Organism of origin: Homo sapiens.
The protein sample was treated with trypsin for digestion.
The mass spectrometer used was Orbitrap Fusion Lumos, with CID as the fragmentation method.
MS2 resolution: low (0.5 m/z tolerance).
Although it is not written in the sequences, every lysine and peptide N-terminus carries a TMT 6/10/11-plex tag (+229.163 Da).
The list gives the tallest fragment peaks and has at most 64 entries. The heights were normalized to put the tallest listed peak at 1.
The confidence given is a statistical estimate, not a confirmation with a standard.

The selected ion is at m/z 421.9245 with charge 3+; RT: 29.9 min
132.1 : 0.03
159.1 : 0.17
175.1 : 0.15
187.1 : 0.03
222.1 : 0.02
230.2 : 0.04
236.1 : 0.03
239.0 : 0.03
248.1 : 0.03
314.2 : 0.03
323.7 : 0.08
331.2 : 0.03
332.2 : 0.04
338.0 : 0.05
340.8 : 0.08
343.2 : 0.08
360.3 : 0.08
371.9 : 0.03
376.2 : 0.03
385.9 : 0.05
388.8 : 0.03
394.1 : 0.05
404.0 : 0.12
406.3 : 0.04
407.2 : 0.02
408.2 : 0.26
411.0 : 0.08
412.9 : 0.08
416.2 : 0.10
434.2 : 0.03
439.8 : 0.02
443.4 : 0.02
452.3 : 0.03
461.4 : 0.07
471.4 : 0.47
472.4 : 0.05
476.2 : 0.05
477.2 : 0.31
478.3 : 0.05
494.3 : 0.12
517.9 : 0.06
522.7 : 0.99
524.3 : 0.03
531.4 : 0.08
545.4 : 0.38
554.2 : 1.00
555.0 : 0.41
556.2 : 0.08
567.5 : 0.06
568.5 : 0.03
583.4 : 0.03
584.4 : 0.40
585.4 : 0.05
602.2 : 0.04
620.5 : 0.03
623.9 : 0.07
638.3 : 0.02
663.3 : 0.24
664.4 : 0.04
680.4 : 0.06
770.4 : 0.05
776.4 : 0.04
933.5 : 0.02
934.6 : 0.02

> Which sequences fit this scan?
LQIWYRR, 0.98

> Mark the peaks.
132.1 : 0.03 [?]
159.1 : 0.17 [Imm-W]
175.1 : 0.15 [y1]
187.1 : 0.03 [?]
222.1 : 0.02 [?]
230.2 : 0.04 [?]
236.1 : 0.03 [?]
239.0 : 0.03 [?]
248.1 : 0.03 [?]
314.2 : 0.03 [y2-17]
323.7 : 0.08 [?]
331.2 : 0.03 [y2]
332.2 : 0.04 [?]
338.0 : 0.05 [?]
340.8 : 0.08 [y4^2]
343.2 : 0.08 [b1]
360.3 : 0.08 [?]
371.9 : 0.03 [?]
376.2 : 0.03 [?]
385.9 : 0.05 [?]
388.8 : 0.03 [?]
394.1 : 0.05 [?]
404.0 : 0.12 [?]
406.3 : 0.04 [?]
407.2 : 0.02 [?]
408.2 : 0.26 [?]
411.0 : 0.08 [?]
412.9 : 0.08 [?]
416.2 : 0.10 [prec-18^3]
434.2 : 0.03 [?]
439.8 : 0.02 [?]
443.4 : 0.02 [?]
452.3 : 0.03 [?]
461.4 : 0.07 [y6^2]
471.4 : 0.47 [b2]
472.4 : 0.05 [b2 M+1]
476.2 : 0.05 [?]
477.2 : 0.31 [y3-17]
478.3 : 0.05 [y3-17 M+1]
494.3 : 0.12 [y3]
517.9 : 0.06 [?]
522.7 : 0.99 [?]
524.3 : 0.03 [?]
531.4 : 0.08 [?]
545.4 : 0.38 [b6^2]
554.2 : 1.00 [?]
555.0 : 0.41 [?]
556.2 : 0.08 [?]
567.5 : 0.06 [?]
568.5 : 0.03 [?]
583.4 : 0.03 [?]
584.4 : 0.40 [b3]
585.4 : 0.05 [b3 M+1]
602.2 : 0.04 [?]
620.5 : 0.03 [?]
623.9 : 0.07 [?]
638.3 : 0.02 [?]
663.3 : 0.24 [y4-17]
664.4 : 0.04 [y4-17 M+1]
680.4 : 0.06 [y4]
770.4 : 0.05 [b4]
776.4 : 0.04 [?]
933.5 : 0.02 [b5]
934.6 : 0.02 [?]

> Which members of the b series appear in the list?
b1, b2, b3, b4, b5 and b6.

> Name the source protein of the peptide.
NADH dehydrogenase [ubiquinone] iron-sulfur protein 7, mitochondrial (NDUFS7, O75251), residues 207 to 213.